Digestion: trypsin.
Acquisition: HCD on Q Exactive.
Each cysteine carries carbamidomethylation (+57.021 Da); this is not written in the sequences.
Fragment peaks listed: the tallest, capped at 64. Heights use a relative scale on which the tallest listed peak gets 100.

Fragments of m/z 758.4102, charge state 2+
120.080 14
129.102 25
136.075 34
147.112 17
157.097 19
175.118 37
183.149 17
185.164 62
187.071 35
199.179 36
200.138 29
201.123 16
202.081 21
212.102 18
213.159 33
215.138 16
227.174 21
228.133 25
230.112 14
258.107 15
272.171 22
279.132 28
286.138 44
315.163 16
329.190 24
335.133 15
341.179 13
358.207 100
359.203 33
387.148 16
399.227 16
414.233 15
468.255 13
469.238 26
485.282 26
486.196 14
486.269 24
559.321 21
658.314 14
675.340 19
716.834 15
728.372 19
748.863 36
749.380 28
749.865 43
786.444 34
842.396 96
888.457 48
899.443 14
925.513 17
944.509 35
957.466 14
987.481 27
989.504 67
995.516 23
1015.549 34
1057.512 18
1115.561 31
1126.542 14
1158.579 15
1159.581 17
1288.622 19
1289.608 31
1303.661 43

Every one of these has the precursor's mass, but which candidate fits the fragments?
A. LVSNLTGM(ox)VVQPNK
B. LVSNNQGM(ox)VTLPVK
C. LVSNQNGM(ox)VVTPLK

LVSNLTGM(ox)VVQPNK, labeled A. In terms of matched b and y ions, the counts are 8 for A, 4 for B and 5 for C.

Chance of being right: 0.99
Peak labels:
147.112 y1
358.207 y3
486.269 y4
888.457 y8
989.504 y9
1303.661 y12
213.159 b2
414.233 b4
129.102 y1-H2O
341.179 y3-NH3
468.255 y4-H2O
469.238 y4-NH3
185.164 a2
315.163 int. SNL